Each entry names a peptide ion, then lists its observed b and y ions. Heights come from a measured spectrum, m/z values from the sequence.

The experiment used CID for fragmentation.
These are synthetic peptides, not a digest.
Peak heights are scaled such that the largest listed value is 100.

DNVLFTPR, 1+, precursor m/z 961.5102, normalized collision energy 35
329.146	2	b3
442.230	2	b4
589.298	2	b5
633.372	1	y5
690.346	2	b6
732.440	2	y6
846.483	100	y7

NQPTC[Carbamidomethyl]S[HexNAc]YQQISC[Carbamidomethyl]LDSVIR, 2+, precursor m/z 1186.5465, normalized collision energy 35
387.271	5	y3
441.209	1	b4
474.303	21	y4
589.330	15	y5
601.240	4	b5
659.843	1	y11^2
702.414	11	y6
741.375	2	y12^2
862.445	20	y7
949.477	100	y8
966.445	2	y14^2
1062.561	29	y9
1065.496	31	y16^2
1129.525	6	y17^2
1190.620	11	y10
1318.678	12	y11
1423.616	2	b10
1481.742	6	y12
1771.853	2	y13
1783.763	1	b13
1931.884	1	y14

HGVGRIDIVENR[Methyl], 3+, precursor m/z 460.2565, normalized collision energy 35
189.135	1	y1
195.088	6	b2
254.143	2	b5^2
294.156	2	b3
303.178	14	y2
368.198	30	b7^2
424.741	4	b8^2
432.220	4	y3
474.275	4	b9^2
531.289	5	y4
538.796	19	b10^2
543.307	12	y9^2
592.841	24	y10^2
595.817	1	b11^2
621.352	100	y11^2
644.373	17	y5
759.400	1	y6
872.484	1	y7

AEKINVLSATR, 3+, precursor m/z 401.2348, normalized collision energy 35
201.087	5	b2
217.622	5	y4^2
274.164	12	y5^2
276.167	5	y2
278.658	1	b5^2
323.698	51	y6^2
328.192	12	b6^2
329.182	3	b3
347.204	12	y3
380.719	2	y7^2
384.734	38	b7^2
428.250	6	b8^2
434.236	100	y4
463.769	2	b9^2
501.309	10	y9^2
547.320	10	y5
556.309	5	b5
565.830	2	y10^2
655.377	39	b6
768.461	2	b7

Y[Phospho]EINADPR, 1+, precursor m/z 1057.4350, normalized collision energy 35
373.080	4	b2
387.199	3	y3
458.236	27	y4
486.164	8	b3
572.279	62	y5
600.207	7	b4
671.244	7	b5
685.363	100	y6
786.271	12	b6
814.405	7	y7
883.323	2	b7

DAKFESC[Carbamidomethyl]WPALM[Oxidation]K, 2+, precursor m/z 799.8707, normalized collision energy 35
294.148	16	y2
315.166	8	b3
339.658	2	b6^2
407.232	11	y3
462.235	34	b4
478.269	8	y4
504.736	2	y8^2
512.713	2	b8^2
569.257	10	y9^2
575.322	100	y5
591.277	36	b5
596.758	3	b10^2
642.791	6	y10^2
653.300	8	b11^2
678.309	13	b6
706.839	83	y11^2
726.818	5	b12^2
742.357	82	y12^2
761.401	42	y6
838.340	42	b7
921.432	25	y7
1008.464	86	y8
1024.419	54	b8
1121.472	5	b9
1137.507	74	y9
1192.509	15	b10
1284.575	82	y10
1305.593	29	b11
1452.629	12	b12

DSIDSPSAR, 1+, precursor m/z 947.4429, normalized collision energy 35
430.241	5	y4
517.273	100	y5
518.209	6	b5
615.262	2	b6
632.300	1	y6
832.416	70	y8

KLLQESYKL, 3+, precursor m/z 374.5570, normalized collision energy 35
132.102	10	y1
242.186	90	b2
255.650	25	y4^2
260.197	20	y2
306.689	70	b5^2
320.171	20	y5^2
350.205	50	b6^2
355.270	30	b3
384.200	5	y6^2
423.260	75	y3
431.737	30	b7^2
440.742	15	y7^2
483.329	30	b4
495.785	20	b8^2
510.292	100	y4
612.372	15	b5
639.335	40	y5

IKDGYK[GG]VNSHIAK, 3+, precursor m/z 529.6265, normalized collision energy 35
218.150	3	y2
242.186	5	b2
331.234	2	y3
335.188	2	y6^2
357.213	2	b3
384.722	2	y7^2
410.222	2	b6^2
459.756	8	b7^2
468.293	3	y4
505.791	5	y8^2
516.777	2	b8^2
555.325	6	y5
560.293	1	b9^2
577.298	2	b5
587.322	3	y9^2
615.833	8	y10^2
628.823	5	b10^2
669.368	16	y6
673.347	100	y11^2
685.365	6	b11^2
720.883	9	b12^2
737.394	16	y12^2
768.436	7	y7
819.436	2	b6

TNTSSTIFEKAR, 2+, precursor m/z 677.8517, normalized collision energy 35
216.098	14	b2
246.156	9	y2
317.146	9	b3
374.251	27	y3
404.178	3	b4
432.751	3	y7^2
476.267	7	y8^2
491.210	2	b5
503.294	24	y4
519.783	19	y9^2
555.277	2	b10^2
570.306	93	y10^2
590.796	3	b11^2
592.257	5	b6
627.328	23	y11^2
650.362	100	y5
705.341	3	b7
763.446	40	y6
852.410	1	b8
864.494	44	y7
951.526	56	y8
981.452	3	b9
1038.558	57	y9
1109.547	2	b10
1139.605	39	y10
1180.584	8	b11

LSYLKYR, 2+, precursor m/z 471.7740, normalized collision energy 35
175.119	5	y1
201.123	8	b2
290.184	2	y4^2
303.186	1	b5^2
338.182	35	y2
364.187	15	b3
371.716	100	y5^2
384.718	2	b6^2
415.232	86	y6^2
466.277	36	y3
579.361	37	y4
605.366	1	b5
742.425	39	y5
768.429	2	b6
829.457	15	y6

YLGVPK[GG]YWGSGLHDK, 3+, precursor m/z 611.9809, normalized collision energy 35
277.155	8	b2
334.176	4	b3
357.182	4	y7^2
433.245	5	b4
450.222	2	y8^2
468.253	1	b7^2
561.293	1	b8^2
569.304	3	y5
589.803	2	b9^2
701.349	47	y11^2
713.358	11	y7
750.883	12	y12^2
779.394	100	y13^2
786.902	1	b13^2
835.936	5	y14^2
844.415	1	b14^2